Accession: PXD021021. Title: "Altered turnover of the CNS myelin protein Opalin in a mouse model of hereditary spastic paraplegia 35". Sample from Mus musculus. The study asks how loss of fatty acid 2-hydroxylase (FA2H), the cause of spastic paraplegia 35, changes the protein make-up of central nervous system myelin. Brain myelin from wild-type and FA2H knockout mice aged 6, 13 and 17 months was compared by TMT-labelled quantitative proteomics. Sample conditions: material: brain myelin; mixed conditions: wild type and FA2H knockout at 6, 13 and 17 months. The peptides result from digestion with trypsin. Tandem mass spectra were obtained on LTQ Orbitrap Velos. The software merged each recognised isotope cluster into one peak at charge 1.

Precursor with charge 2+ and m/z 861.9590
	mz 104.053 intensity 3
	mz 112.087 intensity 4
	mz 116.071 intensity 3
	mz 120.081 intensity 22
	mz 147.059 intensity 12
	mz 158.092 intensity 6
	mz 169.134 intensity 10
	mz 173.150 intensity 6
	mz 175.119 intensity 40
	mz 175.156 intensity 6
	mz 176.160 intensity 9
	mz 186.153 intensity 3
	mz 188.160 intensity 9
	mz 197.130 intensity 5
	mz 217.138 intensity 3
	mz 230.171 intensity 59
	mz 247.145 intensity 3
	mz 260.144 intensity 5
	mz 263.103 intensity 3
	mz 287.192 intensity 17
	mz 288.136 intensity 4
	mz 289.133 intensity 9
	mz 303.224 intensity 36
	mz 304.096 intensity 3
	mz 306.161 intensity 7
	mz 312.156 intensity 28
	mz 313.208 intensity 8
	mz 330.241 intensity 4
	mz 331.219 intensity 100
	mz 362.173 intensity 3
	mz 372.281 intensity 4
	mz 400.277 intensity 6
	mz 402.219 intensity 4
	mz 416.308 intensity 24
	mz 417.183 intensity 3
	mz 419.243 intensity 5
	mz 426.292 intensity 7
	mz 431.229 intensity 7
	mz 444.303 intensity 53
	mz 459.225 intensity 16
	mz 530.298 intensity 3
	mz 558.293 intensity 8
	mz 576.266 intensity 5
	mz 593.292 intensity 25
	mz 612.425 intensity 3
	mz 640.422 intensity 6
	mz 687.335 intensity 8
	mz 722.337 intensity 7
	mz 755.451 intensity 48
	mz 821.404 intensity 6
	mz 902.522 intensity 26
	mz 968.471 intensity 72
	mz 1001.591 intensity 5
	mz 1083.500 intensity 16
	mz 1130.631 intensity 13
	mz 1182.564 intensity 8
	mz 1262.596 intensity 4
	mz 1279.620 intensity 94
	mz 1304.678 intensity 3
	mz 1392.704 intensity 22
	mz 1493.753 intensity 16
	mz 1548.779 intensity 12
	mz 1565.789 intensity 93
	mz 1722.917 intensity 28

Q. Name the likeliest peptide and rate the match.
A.
1) [TMT6plex]-TLPVDFVEC[Propionamide]LMR | 99%

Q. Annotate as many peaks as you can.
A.
| m/z | ion |
|---|---|
| 104.053 | imm(M) |
| 112.087 | imm(R-NH3) |
| 120.081 | imm(F) |
| 158.092 | y1-NH3 |
| 169.134 | int. PV-CO |
| 175.119 | y1 |
| 197.130 | int. PV |
| 230.171 | tag ion |
| 247.145 | int. FV |
| 260.144 | int. C[Propionamide]L-CO |
| 263.103 | int. DF |
| 288.136 | int. C[Propionamide]L |
| 289.133 | y2-NH3 |
| 303.224 | a1 |
| 304.096 | int. EC[Propionamide] |
| 306.161 | y2 |
| 312.156 | int. PVD |
| 331.219 | b1 |
| 362.173 | int. VDF |
| 402.219 | y3-NH3 |
| 416.308 | a2 |
| 417.183 | int. EC[Propionamide]L |
| 419.243 | y3 |
| 426.292 | b2-H2O |
| 444.303 | b2 |
| 459.225 | int. PVDF |
| 558.293 | int. PVDFV |
| 576.266 | y4-NH3 |
| 593.292 | y4 |
| 612.425 | a4 |
| 640.422 | b4 |
| 687.335 | int. PVDFVE |
| 722.337 | y5 |
| 755.451 | b5 |
| 821.404 | y6 |
| 902.522 | b6 |
| 968.471 | y7 |
| 1001.591 | b7 |
| 1083.500 | y8 |
| 1130.631 | b8 |
| 1182.564 | y9 |
| 1262.596 | y10-NH3 |
| 1279.620 | y10 |
| 1304.678 | b9 |
| 1392.704 | y11 |
| 1722.917 | precursor |